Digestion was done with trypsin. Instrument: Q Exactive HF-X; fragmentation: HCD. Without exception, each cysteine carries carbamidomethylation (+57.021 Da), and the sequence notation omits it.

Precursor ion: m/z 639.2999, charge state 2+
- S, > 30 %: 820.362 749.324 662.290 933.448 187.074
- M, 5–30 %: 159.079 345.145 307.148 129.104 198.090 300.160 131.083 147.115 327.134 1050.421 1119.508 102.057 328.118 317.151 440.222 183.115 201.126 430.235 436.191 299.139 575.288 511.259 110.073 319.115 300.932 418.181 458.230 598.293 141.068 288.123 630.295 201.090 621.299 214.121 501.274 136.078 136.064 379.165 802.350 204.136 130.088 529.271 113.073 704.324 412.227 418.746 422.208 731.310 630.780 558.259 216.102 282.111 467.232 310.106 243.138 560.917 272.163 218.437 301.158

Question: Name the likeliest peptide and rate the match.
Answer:
- GTGELASPEECK	firm, 99%

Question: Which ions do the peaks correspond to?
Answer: 102.057 Imm-E; 129.104 y(1)-H2O; 130.088 y(1)-NH3; 131.083 a(2); 141.068 b(2)-H2O; 147.115 y(1); 159.079 b(2); 187.074 internal GE; 198.090 b(3)-H2O; 216.102 b(3); 243.138 internal EL; 272.163 internal LAS; 288.123 internal TGE; 300.160 internal GEL; 307.148 y(2); 317.151 a(4); 327.134 b(4)-H2O; 345.145 b(4); 418.181 y(3)-H2O; 430.235 a(5); 436.191 y(3); 440.222 b(5)-H2O; 458.230 b(5); 467.232 y(8)^2; 501.274 a(6); 511.259 b(6)-H2O; 529.271 b(6); 598.293 b(7)-H2O; 630.295 prec-H2O^2; 630.780 prec-NH3^2; 662.290 y(5); 731.310 y(6)-H2O; 749.324 y(6); 802.350 y(7)-H2O; 820.362 y(7); 933.448 y(8); 1119.508 y(10)

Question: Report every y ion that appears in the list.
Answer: y1, y2, y3, y5, y6, y7, y8 and y10.

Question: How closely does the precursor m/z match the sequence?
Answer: The theoretical value, m/z 639.2875, yields a relative error of +19.3 ppm.

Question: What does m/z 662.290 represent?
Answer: The ion y(5) accounts for m/z 662.290: the last 5 residues (PEECK), charge 1+.

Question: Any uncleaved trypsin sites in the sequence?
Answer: Zero.